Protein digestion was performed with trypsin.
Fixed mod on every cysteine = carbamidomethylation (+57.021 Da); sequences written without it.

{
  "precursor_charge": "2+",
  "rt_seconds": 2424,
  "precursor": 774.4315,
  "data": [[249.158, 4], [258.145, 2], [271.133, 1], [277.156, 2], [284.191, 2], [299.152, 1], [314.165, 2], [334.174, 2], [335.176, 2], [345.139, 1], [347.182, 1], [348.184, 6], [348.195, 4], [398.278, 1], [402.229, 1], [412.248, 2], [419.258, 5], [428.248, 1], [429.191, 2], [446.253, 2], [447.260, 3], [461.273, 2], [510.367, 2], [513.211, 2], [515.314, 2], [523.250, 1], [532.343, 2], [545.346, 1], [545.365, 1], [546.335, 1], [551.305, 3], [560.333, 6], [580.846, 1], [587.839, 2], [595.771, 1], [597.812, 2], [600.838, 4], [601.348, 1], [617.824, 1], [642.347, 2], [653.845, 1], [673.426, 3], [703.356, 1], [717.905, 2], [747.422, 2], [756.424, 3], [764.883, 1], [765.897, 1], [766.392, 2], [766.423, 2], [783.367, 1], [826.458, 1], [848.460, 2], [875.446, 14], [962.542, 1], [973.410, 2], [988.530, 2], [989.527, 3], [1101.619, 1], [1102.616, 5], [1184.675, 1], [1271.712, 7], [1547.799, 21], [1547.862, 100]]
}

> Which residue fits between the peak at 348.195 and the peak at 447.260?
The gap equals 99.065 and corresponds to valine (V), which has a residue mass of 99.068.

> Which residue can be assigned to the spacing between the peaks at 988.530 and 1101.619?
Here the gap is 113.089, a match for leucine or isoleucine (L/I) with its residue mass of 113.084.

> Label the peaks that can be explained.
446.253  y4
875.446  y8
988.530  y9
1101.619  y10
551.305  y10^2
600.838  y11^2
1271.712  y12
717.905  y13^2
277.156  b2
348.195  b3
447.260  b4
673.426  b6
1102.616  b10
601.348  b11^2
258.145  y2-H2O
428.248  y4-H2O
1184.675  b11-NH3
249.158  a2
1547.862  precursor
334.174  YAV internal

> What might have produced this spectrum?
{"LYAVLLGKEDVAEK": "99%"}

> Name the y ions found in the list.
y4, y8, y9, y10, y11, y12 and y13.